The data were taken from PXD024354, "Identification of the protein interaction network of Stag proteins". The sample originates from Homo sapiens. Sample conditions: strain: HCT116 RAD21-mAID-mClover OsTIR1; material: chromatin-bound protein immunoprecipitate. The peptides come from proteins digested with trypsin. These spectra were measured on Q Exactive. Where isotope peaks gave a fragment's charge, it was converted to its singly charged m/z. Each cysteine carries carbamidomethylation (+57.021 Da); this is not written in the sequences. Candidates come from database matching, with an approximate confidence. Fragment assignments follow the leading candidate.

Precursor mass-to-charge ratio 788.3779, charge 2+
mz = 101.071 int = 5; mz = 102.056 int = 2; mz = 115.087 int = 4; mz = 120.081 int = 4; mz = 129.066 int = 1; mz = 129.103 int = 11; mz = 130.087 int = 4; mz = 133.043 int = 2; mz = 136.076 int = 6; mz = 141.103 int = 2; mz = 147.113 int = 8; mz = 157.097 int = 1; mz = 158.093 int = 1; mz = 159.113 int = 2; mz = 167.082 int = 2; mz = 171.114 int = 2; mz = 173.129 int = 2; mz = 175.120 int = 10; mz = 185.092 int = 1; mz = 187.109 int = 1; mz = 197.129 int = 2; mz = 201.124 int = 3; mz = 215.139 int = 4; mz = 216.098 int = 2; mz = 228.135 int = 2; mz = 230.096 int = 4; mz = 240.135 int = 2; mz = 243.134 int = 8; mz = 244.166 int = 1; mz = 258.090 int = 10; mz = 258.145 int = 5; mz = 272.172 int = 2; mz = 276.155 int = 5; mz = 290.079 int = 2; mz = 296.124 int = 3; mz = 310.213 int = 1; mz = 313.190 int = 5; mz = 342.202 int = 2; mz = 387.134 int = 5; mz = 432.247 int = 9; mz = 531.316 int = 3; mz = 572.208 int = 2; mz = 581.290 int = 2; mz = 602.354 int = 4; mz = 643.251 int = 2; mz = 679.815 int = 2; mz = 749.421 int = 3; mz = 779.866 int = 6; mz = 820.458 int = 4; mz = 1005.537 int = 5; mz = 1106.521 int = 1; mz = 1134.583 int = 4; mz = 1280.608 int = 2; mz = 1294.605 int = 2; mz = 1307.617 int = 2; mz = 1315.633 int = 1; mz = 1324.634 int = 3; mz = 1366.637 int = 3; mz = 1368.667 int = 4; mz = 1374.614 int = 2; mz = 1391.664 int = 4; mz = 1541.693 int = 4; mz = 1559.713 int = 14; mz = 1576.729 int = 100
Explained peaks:
  147.113 y1 +K
  276.155 y2 +E
  432.247 y4 +GV
  531.316 y5 +V
  602.354 y6 +A
  749.421 y7 +F
  820.458 y8 +A
  1005.537 y10 +GQ
  1134.583 y11 +E
  1294.605 y12 +C
  1391.664 y13 +P
  185.092 b2 +[+42.0106]-AA
  129.103 y1-H2O
  130.087 y1-NH3
  258.145 y2-H2O
  167.082 b2-H2O
  157.097 a2
  779.866 parent-NH3²⁺
  228.135 int(AVG)
  387.134 int(PCE)
  643.251 int(PCEGQA)
  101.071 imm Q
  102.056 imm E
  120.081 imm F
  133.043 imm C(cam)
Best hit: [+42.0106]-AAPCEGQAFAVGVEK [0.99]
Modified residues: acetylation on the N-terminus
Molecular formula: C68H106N18O23S
Explained intensity: 32%
Backbone bonds with an ion: 11 of 14
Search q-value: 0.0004
From protein: Zinc finger C3HC-type protein 1 (ZC3HC1, Q86WB0)
Position in protein: 2-16
Organism: Homo sapiens